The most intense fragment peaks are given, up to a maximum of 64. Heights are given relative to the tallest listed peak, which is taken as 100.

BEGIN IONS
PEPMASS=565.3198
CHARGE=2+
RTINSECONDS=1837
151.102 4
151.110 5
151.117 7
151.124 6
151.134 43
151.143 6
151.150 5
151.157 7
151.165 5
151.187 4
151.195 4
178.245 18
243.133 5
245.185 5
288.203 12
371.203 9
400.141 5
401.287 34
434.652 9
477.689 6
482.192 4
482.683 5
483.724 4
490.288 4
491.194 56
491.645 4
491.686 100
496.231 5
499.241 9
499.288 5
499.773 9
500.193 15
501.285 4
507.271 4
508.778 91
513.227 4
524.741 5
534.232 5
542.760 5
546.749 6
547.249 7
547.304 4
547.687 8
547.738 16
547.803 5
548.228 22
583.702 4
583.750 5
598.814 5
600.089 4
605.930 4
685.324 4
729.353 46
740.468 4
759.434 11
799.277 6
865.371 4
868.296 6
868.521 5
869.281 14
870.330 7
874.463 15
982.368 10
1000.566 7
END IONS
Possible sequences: {"VRDQTELRL": 0.99}
Precursor mass error: -0.1 ppm
Matched intensity: 18%
Protein match: Interleukin-1 receptor-associated kinase 1 (IRAK1, P51617)
Taxon: Homo sapiens
Fragment ions: 729.353 [b6], 401.287 [y3], 874.463 [y7], 288.203 [y2], 759.434 [y6], 371.203 [b3], 499.773 [b8++], 507.271 [y8-NH3++]

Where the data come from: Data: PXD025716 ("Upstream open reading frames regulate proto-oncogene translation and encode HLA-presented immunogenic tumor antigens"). The sample was sourced from Homo sapiens. Recorded for this sample: material: CD34-enriched hematopoietic progenitor cells from mobilized blood; clinical group: benign (no hematological malignancy); extract: HLA class I peptides (W6/32 immunoaffinity); method: nano-LC-MS/MS, Orbitrap Fusion Lumos, CID, positive. No protease digestion was performed before the peptides were measured. Fragmented using CID.